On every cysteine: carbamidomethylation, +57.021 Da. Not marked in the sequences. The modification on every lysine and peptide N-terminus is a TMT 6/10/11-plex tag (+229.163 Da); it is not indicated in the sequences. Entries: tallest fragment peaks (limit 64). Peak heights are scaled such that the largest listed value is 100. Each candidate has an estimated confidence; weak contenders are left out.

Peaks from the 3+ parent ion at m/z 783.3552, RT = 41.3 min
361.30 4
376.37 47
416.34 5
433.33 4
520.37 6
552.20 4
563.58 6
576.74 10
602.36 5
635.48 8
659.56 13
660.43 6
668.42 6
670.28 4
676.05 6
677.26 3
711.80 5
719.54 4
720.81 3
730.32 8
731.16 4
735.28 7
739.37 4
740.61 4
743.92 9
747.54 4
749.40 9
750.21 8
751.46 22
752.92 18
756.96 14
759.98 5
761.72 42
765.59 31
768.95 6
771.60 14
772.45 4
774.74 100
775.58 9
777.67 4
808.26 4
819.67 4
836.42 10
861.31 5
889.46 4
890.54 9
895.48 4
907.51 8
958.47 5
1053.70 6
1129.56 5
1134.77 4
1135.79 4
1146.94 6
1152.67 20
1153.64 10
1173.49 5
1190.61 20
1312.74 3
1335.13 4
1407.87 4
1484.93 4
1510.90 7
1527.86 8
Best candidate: TEDEGEYVCEASNDSGK
Posterior probability: 99%
Runners-up: none found
Modified residues: only the fixed ones
Chemical formula: C90[13C]8H152N22[15N]2O40S
Theoretical neutral mass: 2347.0527 Da
Precursor mass error: -3.8 ppm
Share of listed intensity explained: 37%
Bond coverage: 12 of 16
Source protein: Titin (Ttn, A2ASS6)
Position in protein: 4313-4329
Taxon: Mus musculus
Observed mass: 2347.044 Da
Peak identities: 376.37: y1 | 433.33: y2 | 520.37: y3 | 635.48: y4 | 749.40: y5 | 836.42: y6 | 907.51: y7 | 730.32: y11^2+ | 761.72: b5 | 890.54: b6 | 1053.70: b7 | 1152.67: b8 | 576.74: b8^2+ | 1312.74: b9 | 756.96: b11^2+ | 958.47: b15^2+ | 416.34: y2-NH3 | 889.46: y7-H2O | 777.67: prec-H2O^3+ | 1153.64: b8 M+1

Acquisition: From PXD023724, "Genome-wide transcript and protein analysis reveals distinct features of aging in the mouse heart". The sample material stems from Mus musculus. The sample: strain: Diversity Outbred; material: heart; mixed in run: 10 mice of ages 6, 12 and 18 months, both sexes. Proteolytic enzyme: trypsin. The instrument was Orbitrap Fusion, and the fragmentation method was CID. Fragment masses are of low resolution, good to about 0.5 m/z.